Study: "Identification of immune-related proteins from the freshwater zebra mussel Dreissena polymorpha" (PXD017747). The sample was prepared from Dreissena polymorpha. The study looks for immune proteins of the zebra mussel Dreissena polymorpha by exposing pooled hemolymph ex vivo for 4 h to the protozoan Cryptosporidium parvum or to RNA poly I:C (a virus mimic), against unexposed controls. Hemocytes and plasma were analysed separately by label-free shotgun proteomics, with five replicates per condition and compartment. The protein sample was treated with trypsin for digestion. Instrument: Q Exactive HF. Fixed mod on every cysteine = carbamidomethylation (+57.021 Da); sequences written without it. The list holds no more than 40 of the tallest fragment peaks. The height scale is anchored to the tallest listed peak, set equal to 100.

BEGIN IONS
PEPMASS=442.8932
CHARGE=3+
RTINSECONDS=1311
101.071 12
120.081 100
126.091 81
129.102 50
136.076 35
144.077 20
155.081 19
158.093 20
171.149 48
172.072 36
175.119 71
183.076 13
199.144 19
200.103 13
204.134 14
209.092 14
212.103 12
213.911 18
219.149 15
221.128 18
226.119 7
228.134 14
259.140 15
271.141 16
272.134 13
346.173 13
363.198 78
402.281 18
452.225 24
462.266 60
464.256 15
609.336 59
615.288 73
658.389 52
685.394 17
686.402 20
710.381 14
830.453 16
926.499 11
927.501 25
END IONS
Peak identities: 175.12: y1, 363.20: y3, 462.27: y4, 609.34: y5, 710.38: y6, 158.09: y1-NH3, 259.14: y2-NH3, 346.17: y3-NH3, 101.07: Imm-Q, 120.08: Imm-F
Plausible peptides:
  SSKDQATFVSTR, 0.90
Modifications: none; Molecular formula: C55H91N17O21; Precursor mass error: +0.2 ppm; Bonds covered: 5 of 11; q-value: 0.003; Protein's organism: Dreissena polymorpha; Neutral mass: 1325.658 Da; Stretches of unproven order: S1-A6, S10-T11